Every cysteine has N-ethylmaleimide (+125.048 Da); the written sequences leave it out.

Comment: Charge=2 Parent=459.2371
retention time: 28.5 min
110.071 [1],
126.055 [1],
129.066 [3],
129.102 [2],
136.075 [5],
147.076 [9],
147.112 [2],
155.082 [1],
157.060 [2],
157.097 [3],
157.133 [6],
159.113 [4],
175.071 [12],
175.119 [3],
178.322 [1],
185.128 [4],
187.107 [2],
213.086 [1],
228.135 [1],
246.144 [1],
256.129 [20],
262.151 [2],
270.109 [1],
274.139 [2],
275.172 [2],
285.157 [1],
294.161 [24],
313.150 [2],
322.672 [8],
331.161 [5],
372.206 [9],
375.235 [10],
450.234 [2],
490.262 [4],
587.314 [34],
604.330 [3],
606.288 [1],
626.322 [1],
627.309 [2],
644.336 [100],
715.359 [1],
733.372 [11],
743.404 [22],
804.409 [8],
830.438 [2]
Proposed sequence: SSVGPDLSR (almost certain, 99%)
PTMs: none; Formula: C37H64N12O15; Monoisotopic mass: 916.4614 Da; Explained intensity: 85%; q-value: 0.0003; Observed mass: 916.460 Da; Order not shown by the fragments: none
Annotated peaks:
110.071 [1] = unassigned,
126.055 [1] = unassigned,
129.066 [3] = unassigned,
129.102 [2] = internal-VG-28,
136.075 [5] = unassigned,
147.076 [9] = a2,
147.112 [2] = unassigned,
155.082 [1] = internal-GP,
157.060 [2] = b2-18,
157.097 [3] = internal-VG,
157.133 [6] = unassigned,
159.113 [4] = internal-SV-28,
175.071 [12] = b2,
175.119 [3] = y1,
178.322 [1] = unassigned,
185.128 [4] = unassigned,
187.107 [2] = internal-SV,
213.086 [1] = internal-PD,
228.135 [1] = unassigned,
246.144 [1] = a3,
256.129 [20] = b3-18,
262.151 [2] = y2,
270.109 [1] = internal-GPD,
274.139 [2] = b3,
275.172 [2] = unassigned,
285.157 [1] = y5-18^2,
294.161 [24] = y5^2,
313.150 [2] = b4-18,
322.672 [8] = y6^2,
331.161 [5] = b4,
372.206 [9] = y7^2,
375.235 [10] = y3,
450.234 [2] = p-18^2,
490.262 [4] = y4,
587.314 [34] = y5,
604.330 [3] = unassigned,
606.288 [1] = unassigned,
626.322 [1] = y6-18,
627.309 [2] = y6-17,
644.336 [100] = y6,
715.359 [1] = unassigned,
733.372 [11] = unassigned,
743.404 [22] = y7,
804.409 [8] = unassigned,
830.438 [2] = y8

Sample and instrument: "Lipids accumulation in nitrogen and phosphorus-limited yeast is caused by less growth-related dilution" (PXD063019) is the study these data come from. Species listed for the study: Yarrowia lipolytica and Rhodotorula toruloides. Experimental condition: strain: IFO0880; material: cells; method: label-free data-dependent acquisition, Orbitrap Fusion Lumos. The peptides result from digestion with trypsin. Spectra were acquired by HCD fragmentation.